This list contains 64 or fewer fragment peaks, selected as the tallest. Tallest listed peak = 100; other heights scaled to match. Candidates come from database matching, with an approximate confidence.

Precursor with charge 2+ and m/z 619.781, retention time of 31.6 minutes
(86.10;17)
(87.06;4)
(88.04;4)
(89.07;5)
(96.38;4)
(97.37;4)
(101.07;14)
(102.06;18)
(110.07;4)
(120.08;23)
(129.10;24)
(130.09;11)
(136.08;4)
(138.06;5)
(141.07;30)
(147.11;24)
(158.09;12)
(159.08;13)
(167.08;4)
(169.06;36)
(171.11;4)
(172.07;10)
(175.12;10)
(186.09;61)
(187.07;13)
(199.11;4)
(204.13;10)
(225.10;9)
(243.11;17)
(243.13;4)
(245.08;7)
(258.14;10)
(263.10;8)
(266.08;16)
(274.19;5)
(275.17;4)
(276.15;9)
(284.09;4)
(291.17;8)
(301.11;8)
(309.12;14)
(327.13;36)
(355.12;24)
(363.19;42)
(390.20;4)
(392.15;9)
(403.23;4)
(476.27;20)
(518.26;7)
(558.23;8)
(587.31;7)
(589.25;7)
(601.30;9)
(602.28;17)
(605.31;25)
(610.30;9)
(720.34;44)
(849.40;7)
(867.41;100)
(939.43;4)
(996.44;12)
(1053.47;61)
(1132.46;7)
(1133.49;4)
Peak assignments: 86.10 = imm L/I, 87.06 = imm N, 88.04 = imm D, 102.06 = imm E, 120.08 = imm F, 129.10 = y1-H2O, 130.09 = y1-NH3, 147.11 = y1, 158.09 = a2, 159.08 = internal GE-CO, 169.06 = b2-NH3, 172.07 = internal NG, 186.09 = b2, 187.07 = internal GE, 225.10 = b3-H2O, 243.11 = b3, 243.13 = internal EL, 245.08 = internal DE, 258.14 = y2-H2O, 263.10 = internal FD, 276.15 = y2, 301.11 = internal NGE, 355.12 = b4-NH3, 363.19 = y3, 392.15 = internal EFD, 476.27 = y4, 587.31 = y5-H2O, 605.31 = y5, 720.34 = y6, 849.40 = y7-H2O, 867.41 = y7, 1053.47 = y9
Proposed peptide: ANGEFDELSEK (secure, 99%)
Chemical formula: C52H79N13O22
Monoisotopic mass: 1237.5463 Da
Matched intensity: 71%
Protein: DUF485 domain-containing protein (Pden_4212, A1B9T2)
Species: Paracoccus denitrificans
Observed mass: 1237.547 Da

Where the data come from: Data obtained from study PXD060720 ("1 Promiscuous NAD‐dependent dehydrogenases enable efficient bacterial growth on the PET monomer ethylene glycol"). Origin (species): Paracoccus denitrificans SD1. Recorded for this sample: material: cells. The peptides result from digestion with trypsin. The peptide ions were fragmented by HCD; the mass spectrometer was Orbitrap Exploris 480.